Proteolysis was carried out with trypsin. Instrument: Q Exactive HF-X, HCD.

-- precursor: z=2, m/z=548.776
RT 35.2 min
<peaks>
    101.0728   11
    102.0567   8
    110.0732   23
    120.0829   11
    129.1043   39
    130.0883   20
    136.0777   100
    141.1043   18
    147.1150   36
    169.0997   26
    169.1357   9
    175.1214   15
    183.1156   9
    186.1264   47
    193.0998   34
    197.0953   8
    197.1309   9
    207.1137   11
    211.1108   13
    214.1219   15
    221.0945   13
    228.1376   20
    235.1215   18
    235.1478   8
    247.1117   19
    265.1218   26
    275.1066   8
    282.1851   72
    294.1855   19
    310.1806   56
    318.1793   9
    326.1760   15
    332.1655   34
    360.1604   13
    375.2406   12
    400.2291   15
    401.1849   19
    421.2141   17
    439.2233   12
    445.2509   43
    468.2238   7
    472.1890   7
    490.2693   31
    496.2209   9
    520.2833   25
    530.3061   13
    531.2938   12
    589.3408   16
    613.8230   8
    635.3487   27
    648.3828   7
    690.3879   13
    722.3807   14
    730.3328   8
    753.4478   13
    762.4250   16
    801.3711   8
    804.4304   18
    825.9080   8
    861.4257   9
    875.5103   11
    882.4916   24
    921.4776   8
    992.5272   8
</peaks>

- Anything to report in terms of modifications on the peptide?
  No, none to report.

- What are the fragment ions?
  102.06 a1
136.08 immonium Y
175.12 y1
265.12 a2
275.11 b2-H2O
375.24 y3
490.27 y4
589.34 y5
690.39 y6
804.43 y7

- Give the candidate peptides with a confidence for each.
  EYNTVDLSR (firm, 99%)

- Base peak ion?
  The ion observed at m/z 136.0777 is immonium Y. It represents the immonium ion of tyrosine.